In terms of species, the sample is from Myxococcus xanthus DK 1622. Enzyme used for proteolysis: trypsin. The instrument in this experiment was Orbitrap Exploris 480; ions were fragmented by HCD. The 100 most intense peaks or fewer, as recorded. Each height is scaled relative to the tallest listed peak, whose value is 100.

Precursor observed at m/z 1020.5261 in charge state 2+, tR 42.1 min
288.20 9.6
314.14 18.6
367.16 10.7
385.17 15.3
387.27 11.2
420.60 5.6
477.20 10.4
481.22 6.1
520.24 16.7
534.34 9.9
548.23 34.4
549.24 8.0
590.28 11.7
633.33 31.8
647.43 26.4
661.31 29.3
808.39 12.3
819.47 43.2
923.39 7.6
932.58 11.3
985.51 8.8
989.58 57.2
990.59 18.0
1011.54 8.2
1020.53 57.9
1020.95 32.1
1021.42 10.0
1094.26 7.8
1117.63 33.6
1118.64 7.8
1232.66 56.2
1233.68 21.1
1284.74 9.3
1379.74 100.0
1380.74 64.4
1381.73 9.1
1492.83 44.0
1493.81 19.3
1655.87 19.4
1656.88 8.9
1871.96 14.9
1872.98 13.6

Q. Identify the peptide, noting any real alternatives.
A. APSEYIFDQGLGDLFVIR [high]

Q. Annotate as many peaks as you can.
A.
288.20,y2
314.14,internal-PSE
367.16,b4-H2O
385.17,b4
387.27,y3
477.20,internal-PSEY
520.24,a5
534.34,y4
548.23,b5
590.28,internal-PSEYI
633.33,a6
647.43,y5
661.31,b6
808.39,b7
819.47,y7
989.58,y9
1011.54,precursor-H2O^2
1020.53,precursor^2
1117.63,y10
1118.64,y10 iso1
1232.66,y11
1379.74,y12
1380.74,y12 iso1
1381.73,y12 iso2
1492.83,y13
1655.87,y14
1656.88,y14 iso1
1871.96,y16